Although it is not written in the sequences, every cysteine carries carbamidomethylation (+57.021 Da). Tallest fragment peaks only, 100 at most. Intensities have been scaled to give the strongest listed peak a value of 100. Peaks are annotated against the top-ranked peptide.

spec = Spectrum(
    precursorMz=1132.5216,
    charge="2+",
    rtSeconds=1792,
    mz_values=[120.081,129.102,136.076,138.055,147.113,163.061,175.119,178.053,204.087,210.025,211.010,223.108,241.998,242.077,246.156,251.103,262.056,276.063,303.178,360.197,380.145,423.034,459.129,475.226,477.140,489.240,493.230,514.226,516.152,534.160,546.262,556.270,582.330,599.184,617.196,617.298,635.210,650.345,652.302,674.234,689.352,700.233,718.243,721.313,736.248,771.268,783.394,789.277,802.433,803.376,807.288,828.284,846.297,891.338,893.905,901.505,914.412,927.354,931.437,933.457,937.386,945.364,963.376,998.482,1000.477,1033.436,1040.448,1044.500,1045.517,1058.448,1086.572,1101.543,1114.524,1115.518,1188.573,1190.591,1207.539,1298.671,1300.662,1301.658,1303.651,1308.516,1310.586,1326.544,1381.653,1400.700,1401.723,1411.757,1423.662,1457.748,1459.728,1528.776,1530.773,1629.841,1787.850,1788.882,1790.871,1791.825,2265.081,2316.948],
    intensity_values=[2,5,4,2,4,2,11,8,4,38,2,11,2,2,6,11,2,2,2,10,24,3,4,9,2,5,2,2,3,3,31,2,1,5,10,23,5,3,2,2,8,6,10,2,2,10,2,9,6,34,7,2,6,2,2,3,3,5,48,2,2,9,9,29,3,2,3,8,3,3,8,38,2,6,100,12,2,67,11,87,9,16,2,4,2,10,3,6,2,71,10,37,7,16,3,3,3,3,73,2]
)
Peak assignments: 175.12 y1+ | 246.16 y2+ | 360.20 y3+ | 489.24 y4+ | 546.26 y5+ | 617.30 y6+ | 803.38 y7+ | 931.44 y8+ | 1101.54 y10+ | 1188.57 y11+ | 1301.66 y12+ | 1457.75 y14+ | 1528.78 y15+ | 1629.84 y16+ | 276.06 b2+ | 477.14 b5+ | 534.16 b6+ | 635.21 b7+ | 736.25 b8+ | 807.29 b9+ | 963.38 b11+ | 914.41 y8-NH3+ | 459.13 b5-H2O+ | 516.15 b6-H2O+ | 617.20 b7-H2O+ | 718.24 b8-H2O+ | 789.28 b9-H2O+ | 846.30 b10-H2O+ | 945.36 b11-H2O+ | 1058.45 b12-H2O+
Possible peptides:
#1 DCGGSGTTAGVISGIQWAGENAR [99%]
PTMs: only the fixed ones | Chemical formula: C92H146N30O35S | Cleavages seen: 17 of 22 | Protein match: Peptidase S8 and S53 subtilisin kexin sedolisin, putative (ACA1_222700, L8GS49) | Location: 221-243 | Protein's organism: Acanthamoeba castellanii | Observed mass: 2263.029 Da | Peptide ends: one end was not made by the enzyme | Order not fixed by the main ion series: D1-C2, G3-S5, G10-V11, G14-I15

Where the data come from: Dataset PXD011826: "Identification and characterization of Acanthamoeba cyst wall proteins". The sample comes from Acanthamoeba castellanii str. Neff. Conditions of this sample: strain: Neff; material: purified mature cyst walls. The proteins were cleaved with trypsin.